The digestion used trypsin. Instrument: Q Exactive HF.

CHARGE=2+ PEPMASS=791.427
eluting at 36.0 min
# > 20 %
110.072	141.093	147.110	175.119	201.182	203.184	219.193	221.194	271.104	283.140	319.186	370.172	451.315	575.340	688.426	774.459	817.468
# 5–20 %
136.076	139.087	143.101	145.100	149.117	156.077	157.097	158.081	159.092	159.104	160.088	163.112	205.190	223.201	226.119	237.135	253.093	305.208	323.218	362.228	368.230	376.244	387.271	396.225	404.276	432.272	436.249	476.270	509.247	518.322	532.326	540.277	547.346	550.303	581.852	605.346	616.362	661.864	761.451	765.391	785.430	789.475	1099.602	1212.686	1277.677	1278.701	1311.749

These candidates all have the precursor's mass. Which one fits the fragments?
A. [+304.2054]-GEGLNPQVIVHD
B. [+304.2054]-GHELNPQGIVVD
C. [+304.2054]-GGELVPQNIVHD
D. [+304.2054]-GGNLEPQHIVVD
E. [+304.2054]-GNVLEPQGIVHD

Chosen: E ([+304.2054]-GNVLEPQGIVHD). Matched fragment ions of the b and y series: 6 for A, 1 for B, 6 for C, 1 for D and 12 for E.

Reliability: 99%
Fragment annotation: 271.104 -> y2, 370.172 -> y3, 540.277 -> y5, 765.391 -> y7, 362.228 -> b1, 476.270 -> b2, 575.340 -> b3, 688.426 -> b4, 817.468 -> b5, 1099.602 -> b8, 1212.686 -> b9, 1311.749 -> b10, 253.093 -> y2-H2O, 547.346 -> a3, 789.475 -> a5, 283.140 -> int(PQG), 396.225 -> int(PQGI), 110.072 -> imm. H